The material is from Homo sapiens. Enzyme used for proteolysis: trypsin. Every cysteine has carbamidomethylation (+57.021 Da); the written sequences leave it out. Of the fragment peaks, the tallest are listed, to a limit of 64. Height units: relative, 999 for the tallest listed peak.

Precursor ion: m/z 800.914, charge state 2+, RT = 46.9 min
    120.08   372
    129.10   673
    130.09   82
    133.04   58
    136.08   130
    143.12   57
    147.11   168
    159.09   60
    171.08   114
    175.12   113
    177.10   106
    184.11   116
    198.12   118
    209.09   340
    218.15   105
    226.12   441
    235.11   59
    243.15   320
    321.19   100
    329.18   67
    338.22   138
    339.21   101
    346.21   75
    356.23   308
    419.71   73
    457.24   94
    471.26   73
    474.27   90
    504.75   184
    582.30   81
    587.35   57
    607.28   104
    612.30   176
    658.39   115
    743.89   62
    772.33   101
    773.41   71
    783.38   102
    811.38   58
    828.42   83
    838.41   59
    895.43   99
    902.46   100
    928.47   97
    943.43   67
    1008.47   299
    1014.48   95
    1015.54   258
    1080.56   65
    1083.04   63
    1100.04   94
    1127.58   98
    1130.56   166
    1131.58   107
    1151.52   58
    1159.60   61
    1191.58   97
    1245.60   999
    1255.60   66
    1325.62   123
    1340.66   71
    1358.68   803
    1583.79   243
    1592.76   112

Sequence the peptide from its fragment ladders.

The precursor ion at m/z 800.914 carries charge 2+, so its neutral mass is 1599.813 Da.

Here is the y series, read from the C-terminus and starting from water plus a proton (19.018):
y1 147.11: +128.09 = K
y2 218.15: +71.04 = A
y3 346.21: +128.06 = Q
y4 474.27: +128.06 = Q
y5 587.35: +113.08 = L/I
y6 658.39: +71.04 = A
y7 773.41: +115.02 = D
y8 902.46: +129.05 = E
y9 1015.54: +113.08 = L/I
y10 1130.56: +115.02 = D
y11 1245.60: +115.04 = possibly D
y12 1358.68: +113.08 = L/I
Whole peptide (MH+) minus the last y ion: 242.14 = possibly E + L/I, or K + N

b series, N-terminal residue first, counted from a proton (1.007):
b2 243.15: +242.14 = possibly E + L/I, or K + N
b3 356.23: +113.08 = L/I
b4 471.26: +115.03 = possibly D
b? 828.42: +357.16 = an unresolved gap
b? 943.43: +115.01 = D
b? 1014.48: +71.05 = A
b? 1127.58: +113.10 = L/I

That gives [gap 242.14]L[gap 115.03]DLEDALQQAK; these steps do not settle the rest. Read L as L or I.

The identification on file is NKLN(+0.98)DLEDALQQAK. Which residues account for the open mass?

NK weighs 242.138, for the gap of 242.14.
N(+0.98) weighs 115.027, for the gap of 115.03.
Peptide mass: 1599.810 Da (calculated).

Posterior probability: 99%
Ion assignments:
- y1, 147.11
- y2, 218.15
- y3, 346.21
- y4, 474.27
- y5, 587.35
- y6, 658.39
- y7, 773.41
- y8, 902.46
- y9, 1015.54
- y10, 1130.56
- y11, 1245.60
- y12, 1358.68
- y13++, 743.89
- b2, 243.15
- b3, 356.23
- b4, 471.26
- b7, 828.42
- b8, 943.43
- b9, 1014.48
- b10, 1127.58
- b11, 1255.60
- y1-H2O, 129.10
- y1-NH3, 130.09
- y3-NH3, 329.18
- y4-NH3, 457.24
- y12-H2O, 1340.66
- b2-NH3, 226.12
- b3-H2O, 338.22
- b3-NH3, 339.21
- b7-NH3, 811.38